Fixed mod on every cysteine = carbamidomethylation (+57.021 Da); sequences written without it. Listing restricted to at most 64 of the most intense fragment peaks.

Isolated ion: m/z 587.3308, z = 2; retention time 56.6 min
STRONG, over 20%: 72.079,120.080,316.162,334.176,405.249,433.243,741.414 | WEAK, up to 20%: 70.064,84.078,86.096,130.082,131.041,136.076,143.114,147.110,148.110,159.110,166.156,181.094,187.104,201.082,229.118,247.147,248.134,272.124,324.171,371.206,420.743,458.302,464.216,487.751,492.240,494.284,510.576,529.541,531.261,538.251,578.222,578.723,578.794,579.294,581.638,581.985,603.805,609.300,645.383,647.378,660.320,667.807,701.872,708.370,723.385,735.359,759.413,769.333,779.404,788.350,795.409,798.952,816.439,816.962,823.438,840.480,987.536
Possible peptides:
  VSFVPADTPLK (95%)
Formula: C55H88N12O16
Monoisotopic mass: 1172.6441 Da
Precursor mass error: +2.5 ppm
Explained intensity: 55%
Backbone bonds with an ion: 5 of 10
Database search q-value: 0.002
Peptide ends: one end was not made by the enzyme
Labelled peaks:
immonium P 70.064
immonium V 72.079
immonium L/I 86.096
immonium F 120.080
y1 147.110
a2 159.110
b2 187.104
b3-H2O 316.162
b3 334.176
y7++ 371.206
a4 405.249
y8++ 420.743
b4 433.243
y4 458.302
y9++ 494.284
y7 741.414
y8 840.480
y9 987.536

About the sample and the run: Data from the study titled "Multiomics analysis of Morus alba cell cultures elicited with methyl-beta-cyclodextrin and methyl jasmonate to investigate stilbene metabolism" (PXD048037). The sample comes from Morus alba. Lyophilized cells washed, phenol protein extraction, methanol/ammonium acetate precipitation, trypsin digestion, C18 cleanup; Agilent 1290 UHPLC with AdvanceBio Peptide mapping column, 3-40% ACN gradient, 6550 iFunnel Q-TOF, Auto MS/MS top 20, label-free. Experimental condition: material: suspension culture cells; extract: total protein, phenol extraction, tryptic digest; treatment: control (unelicited); time: 24 h. Enzyme used for proteolysis: trypsin. Acquired on 6550 iFunnel Q-TOF LC/MS with CID.